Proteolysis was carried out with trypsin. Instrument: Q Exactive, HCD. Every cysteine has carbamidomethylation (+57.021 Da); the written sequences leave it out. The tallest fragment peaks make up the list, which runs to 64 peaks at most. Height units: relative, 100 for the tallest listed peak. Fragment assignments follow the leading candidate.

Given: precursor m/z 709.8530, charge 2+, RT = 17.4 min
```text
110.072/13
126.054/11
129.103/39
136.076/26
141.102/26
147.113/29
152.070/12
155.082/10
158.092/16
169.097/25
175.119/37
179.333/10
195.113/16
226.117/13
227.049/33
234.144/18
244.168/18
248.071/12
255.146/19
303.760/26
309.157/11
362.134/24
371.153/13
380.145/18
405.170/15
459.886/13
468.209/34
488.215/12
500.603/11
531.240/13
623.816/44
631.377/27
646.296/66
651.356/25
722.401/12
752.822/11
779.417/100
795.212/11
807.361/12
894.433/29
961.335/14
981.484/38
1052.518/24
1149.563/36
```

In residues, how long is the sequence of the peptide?
15 residues.

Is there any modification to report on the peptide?
Yes, deamidation on N7.

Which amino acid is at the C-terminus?
Residue: arginine (R).

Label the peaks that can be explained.
175.119,y1 +R
651.356,y6
722.401,y7 +A
779.417,y8 +G
894.433,y9 +N[Deamidated]
981.484,y10 +S
1052.518,y11 +A
1149.563,y12 +P
623.816,y13(2+) +P
158.092,y1-NH3
255.146,y2-NH3
155.082,b2-H2O
226.117,GAP internal
309.157,PNP internal
468.209,PPASN[Deamidated] internal

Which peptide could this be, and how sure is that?
* ATPPASN[Deamidated]GAPNPAPR: 0.99